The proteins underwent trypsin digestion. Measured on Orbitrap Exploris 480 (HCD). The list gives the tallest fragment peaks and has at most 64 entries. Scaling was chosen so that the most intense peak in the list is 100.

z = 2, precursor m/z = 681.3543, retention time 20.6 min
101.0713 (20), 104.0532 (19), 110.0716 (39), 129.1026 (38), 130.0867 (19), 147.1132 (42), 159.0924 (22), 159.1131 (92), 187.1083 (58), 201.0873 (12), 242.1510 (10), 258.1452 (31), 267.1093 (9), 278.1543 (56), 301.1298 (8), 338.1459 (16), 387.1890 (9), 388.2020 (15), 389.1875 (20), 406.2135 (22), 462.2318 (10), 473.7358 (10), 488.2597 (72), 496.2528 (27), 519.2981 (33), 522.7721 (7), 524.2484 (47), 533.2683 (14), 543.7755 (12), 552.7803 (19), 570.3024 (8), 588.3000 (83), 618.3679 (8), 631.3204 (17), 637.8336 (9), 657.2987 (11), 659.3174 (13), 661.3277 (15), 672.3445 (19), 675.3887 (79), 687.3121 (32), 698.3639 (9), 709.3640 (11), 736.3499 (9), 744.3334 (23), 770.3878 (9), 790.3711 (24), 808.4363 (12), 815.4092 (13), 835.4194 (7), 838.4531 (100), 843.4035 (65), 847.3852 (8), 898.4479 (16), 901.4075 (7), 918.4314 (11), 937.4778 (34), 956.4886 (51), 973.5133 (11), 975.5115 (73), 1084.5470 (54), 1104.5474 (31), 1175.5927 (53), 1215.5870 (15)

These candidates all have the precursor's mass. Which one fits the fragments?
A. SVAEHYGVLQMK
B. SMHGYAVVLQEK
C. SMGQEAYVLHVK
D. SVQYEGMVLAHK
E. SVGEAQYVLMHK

SVAEHYGVLQMK, candidate A. For the b and y ions, the match counts are 24 for A, 4 for B, 3 for C, 6 for D and 6 for E.

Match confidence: 0.99
Assignments: 101.0713 Imm-Q, 104.0532 Imm-M, 110.0716 Imm-H, 129.1026 y1-H2O, 130.0867 y1-NH3, 147.1132 y1, 159.1131 a2, 187.1083 b2, 201.0873 int(AE), 242.1510 int(LQ), 258.1452 b3, 267.1093 int(EH), 278.1543 y2, 301.1298 int(HY), 338.1459 int(AEH), 387.1890 b4, 388.2020 y3-H2O, 389.1875 y3-NH3, 406.2135 y3, 488.2597 y8 2+, 496.2528 a5, 519.2981 y4, 524.2484 b5, 543.7755 y9-H2O 2+, 552.7803 y9 2+, 588.3000 y10 2+, 618.3679 y5, 637.8336 y11 2+, 659.3174 a6, 672.3445 precursor-H2O 2+, 675.3887 y6, 687.3121 b6, 744.3334 b7, 815.4092 a8, 838.4531 y7, 843.4035 b8, 956.4886 b9, 975.5115 y8, 1084.5470 b10, 1104.5474 y9, 1175.5927 y10, 1215.5870 b11